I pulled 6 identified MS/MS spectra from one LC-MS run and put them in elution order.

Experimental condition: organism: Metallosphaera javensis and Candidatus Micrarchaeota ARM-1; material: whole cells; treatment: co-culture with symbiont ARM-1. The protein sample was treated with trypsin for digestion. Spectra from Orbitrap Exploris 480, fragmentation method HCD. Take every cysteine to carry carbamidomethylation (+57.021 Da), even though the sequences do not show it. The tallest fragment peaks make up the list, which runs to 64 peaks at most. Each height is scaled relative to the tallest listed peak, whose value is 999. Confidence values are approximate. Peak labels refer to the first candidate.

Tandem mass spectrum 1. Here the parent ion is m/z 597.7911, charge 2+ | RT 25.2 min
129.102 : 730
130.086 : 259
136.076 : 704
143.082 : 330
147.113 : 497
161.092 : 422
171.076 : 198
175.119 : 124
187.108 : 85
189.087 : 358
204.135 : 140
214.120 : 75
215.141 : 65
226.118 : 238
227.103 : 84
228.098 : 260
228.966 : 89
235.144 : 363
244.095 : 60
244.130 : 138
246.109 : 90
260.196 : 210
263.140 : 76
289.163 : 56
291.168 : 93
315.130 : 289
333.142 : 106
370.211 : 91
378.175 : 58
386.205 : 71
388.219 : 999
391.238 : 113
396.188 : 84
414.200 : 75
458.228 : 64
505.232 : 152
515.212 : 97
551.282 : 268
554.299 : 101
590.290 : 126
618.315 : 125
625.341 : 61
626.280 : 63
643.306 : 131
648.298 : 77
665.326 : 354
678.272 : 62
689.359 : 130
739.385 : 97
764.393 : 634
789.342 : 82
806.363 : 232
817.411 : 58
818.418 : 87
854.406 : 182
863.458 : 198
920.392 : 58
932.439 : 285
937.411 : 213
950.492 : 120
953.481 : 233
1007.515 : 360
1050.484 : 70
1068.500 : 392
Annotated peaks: imm. Y = 136.076 | a2+ = 235.144 | y9+ = 932.439 | y5+ = 505.232 | y7+ = 689.359 | y6+ = 618.315 | y1+ = 175.119 | b2+ = 263.140 | y8+ = 817.411 | y3+ = 289.163
First choice: YVDQAISEGGR
Confidence in the match: almost certain
Mods: none
Intensity explained: 16%
Neutral mass: 1193.568 Da
Stretches of unproven order: Y1-V2, S7-E8
Likely also present: STGSVVNYPSGK (2+), giving y1+ = 147.113 | b2+ = 189.087 | y2+ = 204.135 | b3+ = 246.109 | y3+ = 291.168 | b4+ = 333.142 | y4+ = 388.219 | y5+ = 551.282 | y6+ = 665.326 | y7+ = 764.393 | y8+ = 863.458 | y9+ = 950.492 | y10+ = 1007.515

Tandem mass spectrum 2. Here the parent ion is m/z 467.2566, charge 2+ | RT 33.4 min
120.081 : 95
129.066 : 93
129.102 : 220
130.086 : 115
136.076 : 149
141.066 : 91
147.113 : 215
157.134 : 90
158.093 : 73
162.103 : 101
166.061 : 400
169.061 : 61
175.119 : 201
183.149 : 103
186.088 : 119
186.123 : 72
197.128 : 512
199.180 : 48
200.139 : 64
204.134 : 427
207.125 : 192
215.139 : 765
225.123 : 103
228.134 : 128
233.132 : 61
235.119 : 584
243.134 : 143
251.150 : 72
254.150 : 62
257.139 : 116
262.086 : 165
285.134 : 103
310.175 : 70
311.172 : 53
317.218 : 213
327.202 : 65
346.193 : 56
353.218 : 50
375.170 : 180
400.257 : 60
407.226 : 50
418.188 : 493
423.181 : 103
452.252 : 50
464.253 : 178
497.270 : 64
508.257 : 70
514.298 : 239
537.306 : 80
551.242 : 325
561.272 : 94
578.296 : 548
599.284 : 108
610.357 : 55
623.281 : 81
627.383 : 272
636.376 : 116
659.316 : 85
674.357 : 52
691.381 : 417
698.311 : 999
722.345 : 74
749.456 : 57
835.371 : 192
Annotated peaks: a2+ = 215.139 | y5+ = 578.296 | y2+ = 204.134 | y6+ = 691.381 | y6-CH4SO+ = 627.383 | y5-CH4SO+ = 514.298 | y1-H2O+ = 129.102 | y1+ = 147.113 | y3+ = 317.218 | internal LNM[Oxidation] = 375.170 | y4+ = 464.253 | b2+ = 243.134 | y1-NH3+ = 130.086 | b5-H2O+ = 599.284 | b2-H2O+ = 225.123 | y5-NH3+ = 561.272 | y2-H2O+ = 186.123 | y4-CH4SO+ = 400.257 | y6++ = 346.193 | y6-NH3+ = 674.357 | b4-H2O+ = 452.252
First choice: ELLNM[Oxidation]IGK
Confidence in the match: almost certain
Mods: oxidation on M5
Intensity explained: 40%
Neutral mass: 932.499 Da
Stretches of unproven order: E1-L2

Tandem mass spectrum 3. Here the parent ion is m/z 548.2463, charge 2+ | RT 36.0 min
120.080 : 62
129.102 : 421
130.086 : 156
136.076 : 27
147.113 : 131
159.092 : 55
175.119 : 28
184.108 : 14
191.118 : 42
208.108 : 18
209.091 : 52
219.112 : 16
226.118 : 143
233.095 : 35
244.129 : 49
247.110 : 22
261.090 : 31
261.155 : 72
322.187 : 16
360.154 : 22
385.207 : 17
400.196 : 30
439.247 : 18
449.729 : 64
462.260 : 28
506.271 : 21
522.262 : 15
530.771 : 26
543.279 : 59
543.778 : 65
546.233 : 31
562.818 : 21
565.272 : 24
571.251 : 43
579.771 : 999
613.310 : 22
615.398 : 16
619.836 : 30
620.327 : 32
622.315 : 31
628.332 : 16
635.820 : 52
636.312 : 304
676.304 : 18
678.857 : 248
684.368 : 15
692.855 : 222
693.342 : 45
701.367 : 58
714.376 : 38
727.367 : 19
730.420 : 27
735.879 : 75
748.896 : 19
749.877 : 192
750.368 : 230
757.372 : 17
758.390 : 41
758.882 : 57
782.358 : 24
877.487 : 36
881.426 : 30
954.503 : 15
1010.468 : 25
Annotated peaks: imm. F = 120.080 | imm. W = 159.092 | y5+ = 693.342 | y1+ = 175.119 | y4+ = 565.272 | y5-NH3+ = 676.304 | y2+ = 322.187
First choice: ESWQNEFR
Confidence in the match: highly likely
Mods: none
Intensity explained: 5%
Neutral mass: 1094.478 Da
Stretches of unproven order: E1-W3, N5-E6

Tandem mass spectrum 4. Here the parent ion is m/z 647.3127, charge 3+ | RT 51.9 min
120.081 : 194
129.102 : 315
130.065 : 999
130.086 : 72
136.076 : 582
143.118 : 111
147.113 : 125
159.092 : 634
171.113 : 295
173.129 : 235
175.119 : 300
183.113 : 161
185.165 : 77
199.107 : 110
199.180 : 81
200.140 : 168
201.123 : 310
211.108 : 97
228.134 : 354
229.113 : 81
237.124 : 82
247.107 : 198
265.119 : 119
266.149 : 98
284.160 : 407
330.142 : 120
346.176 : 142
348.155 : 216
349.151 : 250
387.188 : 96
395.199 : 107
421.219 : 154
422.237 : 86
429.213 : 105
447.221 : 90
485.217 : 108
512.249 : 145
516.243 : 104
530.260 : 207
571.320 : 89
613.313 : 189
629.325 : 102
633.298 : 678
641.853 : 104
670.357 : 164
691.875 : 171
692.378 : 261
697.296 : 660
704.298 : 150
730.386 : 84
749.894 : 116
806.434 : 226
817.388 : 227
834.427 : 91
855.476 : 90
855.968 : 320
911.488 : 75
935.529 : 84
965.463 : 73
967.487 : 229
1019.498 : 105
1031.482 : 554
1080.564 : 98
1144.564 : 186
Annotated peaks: y5-CH4SO+ = 633.298 | y5+ = 697.296 | imm. Y = 136.076 | b9+ = 1031.482 | a2+ = 129.102 | y1+ = 175.119 | y5++ = 349.151 | b9-CH4SO+ = 967.487 | b7+ = 817.388 | b11-H2O++ = 613.313 | b10+ = 1144.564 | y3-CH4SO+ = 421.219 | b6+ = 704.298 | y3+ = 485.217 | b9++ = 516.243 | b10-CH4SO+ = 1080.564
First choice: GVM[Oxidation]REDIVDLVPDYM[Oxidation]R
Confidence in the match: highly likely
Mods: oxidation on M3 and oxidation on M15
Intensity explained: 36%
Neutral mass: 1938.916 Da
Stretches of unproven order: G1-D6, V8-D9, P12-D13, Y14-M15

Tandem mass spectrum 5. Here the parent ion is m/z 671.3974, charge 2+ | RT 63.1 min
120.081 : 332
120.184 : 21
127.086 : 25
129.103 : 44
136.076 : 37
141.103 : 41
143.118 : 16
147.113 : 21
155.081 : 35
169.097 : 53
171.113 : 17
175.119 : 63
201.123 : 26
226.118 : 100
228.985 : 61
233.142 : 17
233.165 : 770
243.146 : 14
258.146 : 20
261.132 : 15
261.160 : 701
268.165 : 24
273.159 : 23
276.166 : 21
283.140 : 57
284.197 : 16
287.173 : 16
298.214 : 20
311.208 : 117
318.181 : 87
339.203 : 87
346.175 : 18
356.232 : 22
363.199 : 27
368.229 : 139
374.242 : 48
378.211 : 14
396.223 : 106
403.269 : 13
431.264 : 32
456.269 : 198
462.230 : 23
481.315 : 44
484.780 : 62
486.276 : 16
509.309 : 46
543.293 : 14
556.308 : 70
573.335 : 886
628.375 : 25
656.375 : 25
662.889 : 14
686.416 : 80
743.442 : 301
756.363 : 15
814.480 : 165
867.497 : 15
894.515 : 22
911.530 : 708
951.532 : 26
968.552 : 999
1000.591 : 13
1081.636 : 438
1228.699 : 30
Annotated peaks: y10+ = 968.552 | y5+ = 573.335 | a2+ = 233.165 | y9+ = 911.530 | b2+ = 261.160 | y11+ = 1081.636 | imm. F = 120.081 | y7+ = 743.442 | y9++ = 456.269 | y8+ = 814.480 | internal GPA = 226.118 | internal FLG = 318.181 | internal LGPA = 339.203 | y6+ = 686.416 | y5-NH3+ = 556.308 | y1+ = 175.119 | y10++ = 484.780 | internal GPAG = 283.140 | internal PA = 169.097 | b3+ = 374.242 | internal PA-CO = 141.103 | internal GP = 155.081 | b4+ = 431.264 | y12+ = 1228.699 | y3+ = 363.199 | internal LS = 201.123 | y10-NH3+ = 951.532 | b7+ = 656.375 | internal GP-CO = 127.086 | internal LGP = 268.165 | b3-H2O+ = 356.232 | y2+ = 276.166 | y3-NH3+ = 346.175 | internal LG = 171.113 | internal LG-CO = 143.118 | precursor-NH3++ = 662.889 | b2-H2O+ = 243.146 | a4+ = 403.269
First choice: IFLGPAGIPLSTR
Confidence in the match: almost certain
Mods: none
Intensity explained: 88%
Neutral mass: 1340.780 Da
Stretches of unproven order: P9-L10

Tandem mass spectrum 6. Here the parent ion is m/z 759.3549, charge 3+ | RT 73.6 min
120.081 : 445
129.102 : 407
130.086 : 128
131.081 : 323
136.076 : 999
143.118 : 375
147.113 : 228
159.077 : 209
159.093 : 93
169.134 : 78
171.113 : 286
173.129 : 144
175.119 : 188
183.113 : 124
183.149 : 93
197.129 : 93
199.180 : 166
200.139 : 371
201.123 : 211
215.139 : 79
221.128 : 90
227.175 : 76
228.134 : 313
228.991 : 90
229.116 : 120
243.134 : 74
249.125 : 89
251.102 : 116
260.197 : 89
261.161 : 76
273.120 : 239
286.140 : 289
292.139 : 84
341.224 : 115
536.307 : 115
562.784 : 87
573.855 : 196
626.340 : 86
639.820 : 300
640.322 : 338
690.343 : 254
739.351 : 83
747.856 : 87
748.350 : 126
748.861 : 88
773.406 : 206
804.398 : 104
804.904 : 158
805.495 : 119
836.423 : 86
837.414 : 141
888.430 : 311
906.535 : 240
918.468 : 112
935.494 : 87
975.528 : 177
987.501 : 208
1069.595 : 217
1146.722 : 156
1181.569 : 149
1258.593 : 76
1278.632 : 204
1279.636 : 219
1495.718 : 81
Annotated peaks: imm. F = 120.081 | y6+ = 690.343 | y2-NH3+ = 273.120 | y1+ = 175.119 | b10+ = 1181.569 | y7+ = 837.414 | b8-NH3+ = 918.468 | b8+ = 935.494 | b7+ = 836.423
First choice: KFNEVFAVMDEEFSAELDR
Confidence in the match: highly likely
Mods: none
Intensity explained: 15%
Neutral mass: 2275.043 Da
Stretches of unproven order: K1-A7, M9-D10, S14-D18